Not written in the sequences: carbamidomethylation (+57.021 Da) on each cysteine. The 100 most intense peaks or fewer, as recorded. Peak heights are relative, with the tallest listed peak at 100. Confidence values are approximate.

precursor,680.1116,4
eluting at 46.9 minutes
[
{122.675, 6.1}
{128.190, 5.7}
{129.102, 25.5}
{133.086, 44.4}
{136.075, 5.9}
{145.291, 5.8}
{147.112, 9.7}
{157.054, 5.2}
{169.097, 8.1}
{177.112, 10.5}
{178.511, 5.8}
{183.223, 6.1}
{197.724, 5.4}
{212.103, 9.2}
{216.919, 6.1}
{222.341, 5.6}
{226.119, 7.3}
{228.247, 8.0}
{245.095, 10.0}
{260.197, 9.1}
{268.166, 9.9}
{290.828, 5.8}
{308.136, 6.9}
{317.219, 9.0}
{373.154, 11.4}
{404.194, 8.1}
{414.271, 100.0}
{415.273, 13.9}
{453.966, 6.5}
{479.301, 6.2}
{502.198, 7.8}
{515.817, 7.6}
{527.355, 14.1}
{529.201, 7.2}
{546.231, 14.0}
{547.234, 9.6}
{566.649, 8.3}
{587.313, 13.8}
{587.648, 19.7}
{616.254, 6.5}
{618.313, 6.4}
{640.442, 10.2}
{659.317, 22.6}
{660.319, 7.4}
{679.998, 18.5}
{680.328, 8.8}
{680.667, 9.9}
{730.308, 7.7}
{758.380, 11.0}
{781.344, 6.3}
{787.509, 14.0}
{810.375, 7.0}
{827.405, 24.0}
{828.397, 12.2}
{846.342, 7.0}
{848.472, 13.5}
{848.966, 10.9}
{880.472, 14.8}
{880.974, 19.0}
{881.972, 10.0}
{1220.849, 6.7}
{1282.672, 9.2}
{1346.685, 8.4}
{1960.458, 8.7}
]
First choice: NPNGYLVSIPM[Oxidation]QELDDKFIIPGLK 99%
Modifications: oxidation on M11 | Mass error: +1.0 ppm | Explained intensity: 63% | Precursor neutral mass: 2716.417 Da
Assigned peaks: y1-18 at 129.10, Imm-Y at 136.08, y1 at 147.11, b2 at 212.10, int(PM[Oxidation]) at 245.10, y2 at 260.20, int(IPG) at 268.17, b3-18 at 308.14, y3 at 317.22, int(PM[Oxidation]Q) at 373.15, y4 at 414.27, y4 isotope at 415.27, int(PM[Oxidation]QE) at 502.20, y9^2 at 515.82, y5 at 527.36, b5-17 at 529.20, b5 at 546.23, b5 isotope at 547.23, y15^3 at 587.31, y15^3 isotope at 587.65, y6 at 640.44, b6 at 659.32, b6 isotope at 660.32, int(PM[Oxidation]QELD) at 730.31, b7 at 758.38, y7 at 787.51, b8-18 at 827.41, b8-17 at 828.40, y15-64^2 at 848.47, y15-64^2 isotope at 848.97, y15^2 at 880.47, y15^2 isotope at 880.97

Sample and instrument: Cleavage enzyme: trypsin. Data acquired on Q Exactive.